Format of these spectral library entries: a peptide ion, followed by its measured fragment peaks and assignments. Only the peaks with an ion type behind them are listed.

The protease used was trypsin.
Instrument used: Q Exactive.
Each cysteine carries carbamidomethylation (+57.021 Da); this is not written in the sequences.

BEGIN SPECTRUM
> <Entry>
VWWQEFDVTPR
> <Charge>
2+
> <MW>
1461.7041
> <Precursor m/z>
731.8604
M/Z | intensity | Ion
:--- | :--- | :---
101.07 | 0.06 | imm Q
102.06 | 0.06 | imm E
120.08 | 0.48 | imm F
159.09 | 0.83 | imm W
175.12 | 0.40 | y1
201.12 | 0.06 | internal VT
255.15 | 0.16 | y2-NH3
258.16 | 0.41 | a2
272.17 | 0.88 | y2
286.16 | 0.57 | b2
315.14 | 0.12 | internal WQ
345.17 | 0.04 | internal WW-CO
373.17 | 0.06 | internal WW
373.22 | 0.25 | y3
472.29 | 0.43 | y4
734.38 | 0.40 | y6
863.43 | 0.64 | y7
974.46 | 0.33 | y8-NH3
991.48 | 0.69 | y8
1177.57 | 1.00 | y9
END SPECTRUM
Match probability: 0.98

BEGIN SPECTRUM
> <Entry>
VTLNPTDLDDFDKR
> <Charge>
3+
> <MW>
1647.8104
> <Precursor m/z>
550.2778
M/Z | intensity | Ion
:--- | :--- | :---
120.08 | 0.41 | imm F
171.11 | 0.17 | internal PT-CO
173.13 | 0.55 | a2
175.12 | 0.84 | y1
183.11 | 0.38 | b2-H2O
187.14 | 0.39 | internal TL-CO
199.11 | 0.09 | internal PT
200.14 | 0.14 | internal LN-CO
201.12 | 0.43 | b2
215.14 | 0.28 | internal TL
228.13 | 0.14 | internal LN
296.20 | 0.10 | b3-H2O
303.21 | 1.00 | y2
314.13 | 0.25 | internal PTD
562.76 | 0.09 | y9++
565.31 | 0.13 | y4
611.29 | 0.97 | y10++
680.34 | 0.17 | y5
795.36 | 0.42 | y6
908.45 | 0.35 | y7
1023.47 | 0.46 | y8
1124.52 | 0.35 | y9
1221.58 | 0.43 | y10
END SPECTRUM
Match probability: 0.99